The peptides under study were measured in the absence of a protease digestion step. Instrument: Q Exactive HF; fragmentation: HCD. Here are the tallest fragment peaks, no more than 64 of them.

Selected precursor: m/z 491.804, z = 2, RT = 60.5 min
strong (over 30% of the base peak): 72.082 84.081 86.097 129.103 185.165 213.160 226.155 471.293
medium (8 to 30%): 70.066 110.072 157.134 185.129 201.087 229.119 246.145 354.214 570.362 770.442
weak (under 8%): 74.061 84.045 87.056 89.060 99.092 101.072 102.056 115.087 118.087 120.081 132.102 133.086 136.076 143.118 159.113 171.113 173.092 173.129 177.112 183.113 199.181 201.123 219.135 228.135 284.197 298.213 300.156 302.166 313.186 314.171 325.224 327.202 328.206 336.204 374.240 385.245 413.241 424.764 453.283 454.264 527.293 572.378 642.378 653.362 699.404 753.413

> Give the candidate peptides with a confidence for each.
VLAEVPKQV
Assignment confidence: secure, 99%

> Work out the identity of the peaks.
- y_1 +V, 118.087
- y_2 +Q, 246.145
- y_3 +K, 374.240
- y_4 +P, 471.293
- y_5 +V, 570.362
- y_6 +E, 699.404
- y_7 +A, 770.442
- b_2 +VL, 213.160
- b_3 +A, 284.197
- b_4 +E, 413.241
- y_2-H2O, 228.135
- y_2-NH3, 229.119
- y_4-H2O, 453.283
- y_4-NH3, 454.264
- y_7-NH3, 753.413
- a_2, 185.165
- a_4, 385.245
- internal LA-CO, 157.134
- internal AE-CO, 173.092
- internal LA, 185.129
- internal AE, 201.087
- internal PK, 226.155
- internal AEV, 300.156
- internal LAE, 314.171
- internal VPK, 325.224
- internal PKQ, 354.214
- Imm-P, 70.066
- Imm-V, 72.082
- Imm-E-H2O, 84.045
- Imm-K-NH3, 84.081
- Imm-L/I, 86.097
- Imm-Q, 101.072
- Imm-E, 102.056

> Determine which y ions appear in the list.
y1, y2, y3, y4, y5, y6 and y7.